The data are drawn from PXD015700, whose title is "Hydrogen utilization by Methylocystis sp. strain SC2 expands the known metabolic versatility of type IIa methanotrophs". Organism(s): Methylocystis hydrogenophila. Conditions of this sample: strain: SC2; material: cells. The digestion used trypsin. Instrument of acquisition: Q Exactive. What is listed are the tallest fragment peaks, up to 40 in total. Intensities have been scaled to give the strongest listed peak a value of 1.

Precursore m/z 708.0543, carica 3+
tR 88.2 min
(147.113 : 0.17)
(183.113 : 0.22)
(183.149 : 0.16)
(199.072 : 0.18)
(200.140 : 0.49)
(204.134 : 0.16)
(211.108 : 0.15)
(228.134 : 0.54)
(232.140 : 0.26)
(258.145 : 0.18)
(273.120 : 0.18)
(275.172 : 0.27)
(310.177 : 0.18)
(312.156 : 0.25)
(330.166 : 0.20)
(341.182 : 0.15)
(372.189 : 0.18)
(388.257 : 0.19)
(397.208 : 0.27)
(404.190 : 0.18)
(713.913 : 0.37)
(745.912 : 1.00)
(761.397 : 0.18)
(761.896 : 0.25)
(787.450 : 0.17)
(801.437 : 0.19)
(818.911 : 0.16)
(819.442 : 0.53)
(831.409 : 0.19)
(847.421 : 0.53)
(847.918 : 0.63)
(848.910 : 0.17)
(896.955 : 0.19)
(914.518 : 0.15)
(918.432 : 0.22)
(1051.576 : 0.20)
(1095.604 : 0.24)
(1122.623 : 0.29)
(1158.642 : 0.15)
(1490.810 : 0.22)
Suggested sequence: INSAVFPGLQGGPLM[+15.9949]HVIAGK (confidence 0.90)
PTMs: oxidation on M15 | Elemental formula: C96H156N26O26S | Calculated mass: 2121.1405 Da | Precursor mass error: +0.3 ppm | Explained intensity: 48% | Cleavages seen: 8 of 20 | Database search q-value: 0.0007 | Protein: Serine hydroxymethyltransferase (glyA, A0A3G8M4P7) | Location: 254-274
What each peak is: 147.11 is y1 | 200.14 is a2 | 204.13 is y2 | 211.11 is b2-NH3 | 228.13 is b2 | 258.15 is y3-NH3 | 273.12 is int(NSA) | 275.17 is y3 | 372.19 is int(NSAV) | 388.26 is y4 | 713.91 is y15-CH4SO 2+ | 745.91 is y15 2+ | 787.45 is y16-CH4SO 2+ | 819.44 is y16 2+ | 1095.60 is y11 | 1490.81 is y15